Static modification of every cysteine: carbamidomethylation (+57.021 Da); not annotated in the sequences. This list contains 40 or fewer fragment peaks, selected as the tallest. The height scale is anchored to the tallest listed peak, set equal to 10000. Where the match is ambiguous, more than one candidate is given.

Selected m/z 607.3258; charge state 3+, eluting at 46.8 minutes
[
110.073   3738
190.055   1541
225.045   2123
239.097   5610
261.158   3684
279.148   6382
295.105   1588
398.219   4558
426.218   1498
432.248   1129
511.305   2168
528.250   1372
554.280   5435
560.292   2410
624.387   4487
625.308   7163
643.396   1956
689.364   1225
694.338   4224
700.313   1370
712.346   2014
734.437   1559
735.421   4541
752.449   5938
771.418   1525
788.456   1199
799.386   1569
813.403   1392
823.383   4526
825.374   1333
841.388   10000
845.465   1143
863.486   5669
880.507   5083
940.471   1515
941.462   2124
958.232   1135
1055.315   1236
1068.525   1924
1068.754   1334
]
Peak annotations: y2 +NK (261.158), y3 +H (398.219), y4 +L (511.305), y5 +L (624.387), y6 +Q (752.449), y7 +Q (880.507), y13^2 (771.418), b2 +[+42.0106]-VH (279.148), b3 +F (426.218), b4 +Q (554.280), b5 +A (625.308), b6 +S (712.346), b7 +E (841.388), b8 +V (940.471), b9 +Q (1068.525), y6-17 (735.421), y7-17 (863.486), y7-17^2 (432.248), y12-17^2 (689.364), b6-18 (694.338), b7-18 (823.383), a7 (813.403), imm(H) (110.073)
Best match: [+42.0106]-VHFQASEVQQLLHNK
Estimated confidence: high, 99%
Mods: acetylation on the N-terminus
Formula: C81H126N24O24
Explained intensity: 75%
From protein: PC-esterase domain-containing protein 1A (PCED1A, Q9H1Q7)
Organism: Homo sapiens

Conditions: The sample under study is from Homo sapiens. Note that fragmentation was by HCD.